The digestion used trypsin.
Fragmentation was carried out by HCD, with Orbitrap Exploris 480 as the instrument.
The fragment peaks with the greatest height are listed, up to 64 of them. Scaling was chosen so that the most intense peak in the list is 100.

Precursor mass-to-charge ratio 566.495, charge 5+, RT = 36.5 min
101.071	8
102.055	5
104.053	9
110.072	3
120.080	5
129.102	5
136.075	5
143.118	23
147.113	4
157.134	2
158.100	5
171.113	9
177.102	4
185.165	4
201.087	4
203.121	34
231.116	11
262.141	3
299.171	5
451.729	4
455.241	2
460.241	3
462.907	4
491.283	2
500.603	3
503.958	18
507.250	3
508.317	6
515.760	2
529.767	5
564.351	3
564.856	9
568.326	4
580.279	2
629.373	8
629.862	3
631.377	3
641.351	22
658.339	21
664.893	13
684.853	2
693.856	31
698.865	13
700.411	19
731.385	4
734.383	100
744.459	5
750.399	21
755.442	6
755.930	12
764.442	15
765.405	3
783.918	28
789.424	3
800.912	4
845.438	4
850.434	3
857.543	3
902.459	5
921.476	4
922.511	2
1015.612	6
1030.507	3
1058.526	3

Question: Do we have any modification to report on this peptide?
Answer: Modifications to report: none.

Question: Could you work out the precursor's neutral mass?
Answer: 2827.439 Da, which is the difference m/z − 1.00728 multiplied by 5.

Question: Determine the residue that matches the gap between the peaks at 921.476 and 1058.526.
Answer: Observed difference: 137.050. Matching residue: histidine (H). Residue mass: 137.059.

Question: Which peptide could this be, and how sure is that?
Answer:
  GFLHLYNGQEAVLAGSLHAMDLTKDK: secure, 99%

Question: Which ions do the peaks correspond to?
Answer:
m/z 101.07: immonium Q
m/z 102.06: immonium E
m/z 104.05: immonium M
m/z 110.07: immonium H
m/z 120.08: immonium F
m/z 129.10: y1-H2O
m/z 136.08: immonium Y
m/z 147.11: y1
m/z 177.10: a2
m/z 262.14: y2
m/z 451.73: b8++
m/z 455.24: b4
m/z 462.91: y13+++
m/z 491.28: y4
m/z 500.60: y14+++
m/z 507.25: b9-NH3++
m/z 515.76: b9++
m/z 529.77: y9++
m/z 568.33: b5
m/z 580.28: b10++
m/z 658.34: y12++
m/z 684.85: y13-H2O++
m/z 693.86: y13++
m/z 731.39: b6
m/z 750.40: y14++
m/z 845.44: b7
m/z 850.43: y7
m/z 902.46: b8
m/z 921.48: y8
m/z 1030.51: b9
m/z 1058.53: y9

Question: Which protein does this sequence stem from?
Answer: Pyruvate dehydrogenase E1 component subunit alpha (pdhA, F0REB7, Cellulophaga lytica), residues 37 to 62.